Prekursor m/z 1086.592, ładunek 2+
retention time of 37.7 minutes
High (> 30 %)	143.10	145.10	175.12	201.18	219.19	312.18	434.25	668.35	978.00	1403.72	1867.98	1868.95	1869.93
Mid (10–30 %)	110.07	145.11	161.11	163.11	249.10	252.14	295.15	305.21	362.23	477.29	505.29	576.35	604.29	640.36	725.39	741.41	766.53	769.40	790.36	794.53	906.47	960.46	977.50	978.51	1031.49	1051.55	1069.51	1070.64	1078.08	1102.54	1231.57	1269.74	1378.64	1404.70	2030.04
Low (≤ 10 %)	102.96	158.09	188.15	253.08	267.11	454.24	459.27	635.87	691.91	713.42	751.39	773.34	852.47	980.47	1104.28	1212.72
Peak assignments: H immonium (110.07), y1-NH3 (158.09), y1 (175.12), y2-NH3 (295.15), y2 (312.18), b1 (362.23), y4 (604.29), b8 2+ (691.91), a2 (766.53), y5-NH3 (773.34), y5 (790.36), b2 (794.53), y7 (960.46), y8 (1031.49), b4 (1070.64), prec-NH3 2+ (1078.08), y9 (1102.54), b6 (1212.72), y10 (1231.57), b7 (1269.74), y11 (1378.64)
Putative peptide: [+304.2054]-GK[+304.2054]FEAAGIWYEHR (high)
PTMs: an iTRAQ 8-plex tag on the N-terminus and an iTRAQ 8-plex tag on K2; Formula: C87[13C]14H150N26[15N]2O25; Share of listed intensity explained: 32%; Cleavages seen: 11 of 12; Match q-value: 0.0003; Source protein: isocitrate dehydrogenase (NADP(+)) (C7M84_010014, A0A3R7M382); Residues: 146-158

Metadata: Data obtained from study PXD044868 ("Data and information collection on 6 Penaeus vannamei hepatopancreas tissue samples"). This one is from Penaeus vannamei. Sample conditions: material: hepatopancreas; treatment: white spot syndrome virus infection; time: 12 h post infection. Enzyme: trypsin. The experiment used Q Exactive HF as its mass spectrometer.